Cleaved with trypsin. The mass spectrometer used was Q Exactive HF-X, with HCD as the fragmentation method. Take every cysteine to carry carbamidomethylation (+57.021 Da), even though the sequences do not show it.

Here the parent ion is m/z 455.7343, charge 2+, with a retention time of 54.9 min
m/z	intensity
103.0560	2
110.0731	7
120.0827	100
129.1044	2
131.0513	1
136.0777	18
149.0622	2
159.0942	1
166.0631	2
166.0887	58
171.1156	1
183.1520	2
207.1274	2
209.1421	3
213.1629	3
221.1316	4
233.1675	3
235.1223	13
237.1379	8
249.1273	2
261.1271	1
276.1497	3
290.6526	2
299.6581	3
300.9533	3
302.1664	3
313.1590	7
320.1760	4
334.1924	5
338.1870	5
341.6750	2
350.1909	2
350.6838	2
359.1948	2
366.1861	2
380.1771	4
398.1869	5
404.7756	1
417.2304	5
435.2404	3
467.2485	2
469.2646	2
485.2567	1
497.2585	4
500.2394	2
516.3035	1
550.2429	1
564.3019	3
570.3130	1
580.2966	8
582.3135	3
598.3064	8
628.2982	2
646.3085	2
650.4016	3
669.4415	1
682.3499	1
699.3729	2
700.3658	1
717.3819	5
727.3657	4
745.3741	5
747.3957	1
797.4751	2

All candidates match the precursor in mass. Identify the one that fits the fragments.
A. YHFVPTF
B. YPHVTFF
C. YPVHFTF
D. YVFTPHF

Answer: B
How many b and y ions match? 3 for A, 9 for B, 6 for C and 3 for D.

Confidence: 98%
Fragment annotation:
* 166.0887 = y(1)
* 313.1590 = y(2)
* 747.3957 = y(6)
* 261.1271 = b(2)
* 398.1869 = b(3)
* 497.2585 = b(4)
* 598.3064 = b(5)
* 299.6581 = b(5)++
* 745.3741 = b(6)
* 380.1771 = b(3)-H2O
* 580.2966 = b(5)-H2O
* 290.6526 = b(5)-H2O++
* 727.3657 = b(6)-H2O
* 469.2646 = a(4)
* 570.3130 = a(5)
* 717.3819 = a(6)
* 207.1274 = int(PH-CO)
* 209.1421 = int(HV-CO)
* 221.1316 = int(TF-CO)
* 235.1223 = int(PH)
* 237.1379 = int(HV)
* 249.1273 = int(TF)
* 320.1760 = int(HVT-H2O)
* 334.1924 = int(PHV)
* 338.1870 = int(HVT)
* 435.2404 = int(PHVT)
* 485.2567 = int(HVTF)
* 582.3135 = int(PHVTF)
* 110.0731 = H immonium
* 120.0827 = F immonium
* 136.0777 = Y immonium